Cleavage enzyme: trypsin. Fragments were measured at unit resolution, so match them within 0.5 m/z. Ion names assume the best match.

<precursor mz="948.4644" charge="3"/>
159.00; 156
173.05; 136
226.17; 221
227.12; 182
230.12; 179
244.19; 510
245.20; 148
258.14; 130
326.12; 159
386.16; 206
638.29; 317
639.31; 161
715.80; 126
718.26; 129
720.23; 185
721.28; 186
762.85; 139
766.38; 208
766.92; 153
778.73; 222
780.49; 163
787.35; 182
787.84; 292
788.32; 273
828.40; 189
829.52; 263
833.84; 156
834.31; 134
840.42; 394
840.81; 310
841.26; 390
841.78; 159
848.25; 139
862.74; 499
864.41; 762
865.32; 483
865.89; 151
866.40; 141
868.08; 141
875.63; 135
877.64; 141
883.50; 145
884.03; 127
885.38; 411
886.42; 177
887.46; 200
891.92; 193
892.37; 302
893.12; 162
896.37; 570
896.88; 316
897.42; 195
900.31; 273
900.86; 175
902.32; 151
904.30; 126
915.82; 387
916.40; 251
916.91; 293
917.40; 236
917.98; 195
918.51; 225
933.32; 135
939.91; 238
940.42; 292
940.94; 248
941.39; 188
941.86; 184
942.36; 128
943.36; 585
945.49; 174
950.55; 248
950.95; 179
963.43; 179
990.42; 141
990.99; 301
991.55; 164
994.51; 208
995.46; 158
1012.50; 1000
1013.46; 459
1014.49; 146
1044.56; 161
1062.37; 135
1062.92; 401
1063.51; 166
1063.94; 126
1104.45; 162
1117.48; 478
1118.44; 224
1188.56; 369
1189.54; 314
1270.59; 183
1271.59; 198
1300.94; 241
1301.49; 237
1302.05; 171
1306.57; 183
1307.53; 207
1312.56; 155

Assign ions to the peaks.
m/z 244.19: y2
m/z 638.29: y5
m/z 864.41: y7
m/z 963.43: y8
m/z 1188.56: y10
m/z 787.35: y13²⁺
m/z 1062.92: y18²⁺
m/z 840.42: y21³⁺
m/z 915.82: y23³⁺
m/z 326.12: b3
m/z 720.23: b6
m/z 945.49: b8
m/z 1044.56: b9
m/z 1270.59: b11
m/z 828.40: b14²⁺
m/z 990.99: b17²⁺
m/z 1300.94: b22²⁺
m/z 226.17: y2-H2O
m/z 940.94: b16²⁺ or y16-H2O²⁺
m/z 639.31: y5+i
m/z 865.32: y7+i
m/z 1189.54: y10+i

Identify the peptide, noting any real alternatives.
{"VPEPC[Carbamidomethyl]HPKVPEPC[Carbamidomethyl]QPKVPEPC[Carbamidomethyl]HPK": "very high"}

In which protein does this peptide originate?
Cornifin-B (SPRR1B, P22528), residues 45 to 68.

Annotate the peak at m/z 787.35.
That's y13²⁺ at m/z 787.35, in other words the last 13 residues (PCQPKVPEPCHPK), charge 2+.

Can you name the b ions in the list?
b3, b6, b8, b9, b11, b14, b17 and b22.